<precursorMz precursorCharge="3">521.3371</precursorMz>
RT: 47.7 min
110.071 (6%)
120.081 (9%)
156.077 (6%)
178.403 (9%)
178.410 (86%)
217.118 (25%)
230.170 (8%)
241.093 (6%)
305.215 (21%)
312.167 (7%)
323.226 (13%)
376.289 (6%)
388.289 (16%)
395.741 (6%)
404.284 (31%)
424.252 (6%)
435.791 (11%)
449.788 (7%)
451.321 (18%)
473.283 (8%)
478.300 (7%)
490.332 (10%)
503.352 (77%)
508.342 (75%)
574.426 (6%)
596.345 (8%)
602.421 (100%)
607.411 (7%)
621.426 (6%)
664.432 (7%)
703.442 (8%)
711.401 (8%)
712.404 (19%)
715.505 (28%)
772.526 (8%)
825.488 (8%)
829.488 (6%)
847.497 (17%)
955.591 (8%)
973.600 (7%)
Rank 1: [+304.2071]-VVVLGS[-18.0106]GGVGK[+304.2071]
Confidence: 0.80
Not ruled out: none
Fragment annotation:
110.071 (6%) = ?
120.081 (9%) = ?
156.077 (6%) = ?
178.403 (9%) = ?
178.410 (86%) = ?
217.118 (25%) = ?
230.170 (8%) = ?
241.093 (6%) = internal GS[-18.0106]GG
305.215 (21%) = intact tag
312.167 (7%) = ?
323.226 (13%) = ?
376.289 (6%) = a1
388.289 (16%) = ?
395.741 (6%) = y6(2+)
404.284 (31%) = b1
424.252 (6%) = y7(2+)
435.791 (11%) = ?
449.788 (7%) = ?
451.321 (18%) = y1
473.283 (8%) = ?
478.300 (7%) = ?
490.332 (10%) = y2-H2O
503.352 (77%) = b2
508.342 (75%) = y2
574.426 (6%) = a3
596.345 (8%) = ?
602.421 (100%) = b3
607.411 (7%) = y3
621.426 (6%) = ?
664.432 (7%) = y4
703.442 (8%) = ?
711.401 (8%) = ?
712.404 (19%) = ?
715.505 (28%) = b4
772.526 (8%) = b5
825.488 (8%) = ?
829.488 (6%) = y7-H2O
847.497 (17%) = y7
955.591 (8%) = b8
973.600 (7%) = ?

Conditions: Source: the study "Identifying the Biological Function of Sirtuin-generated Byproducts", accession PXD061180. This sample is of Homo sapiens origin. Recorded for this sample: strain: HCT116; material: cell lysate; extract: soluble fraction after 48-58 °C heat gradient; multiplexed treatments: water control, O-acetyl-ADP-ribose, ADP-ribose, nicotinamide, NAD, AMP (1 mM each). Digestion was done with trypsin. Fragment spectra were generated by HCD and measured on Orbitrap Fusion Lumos.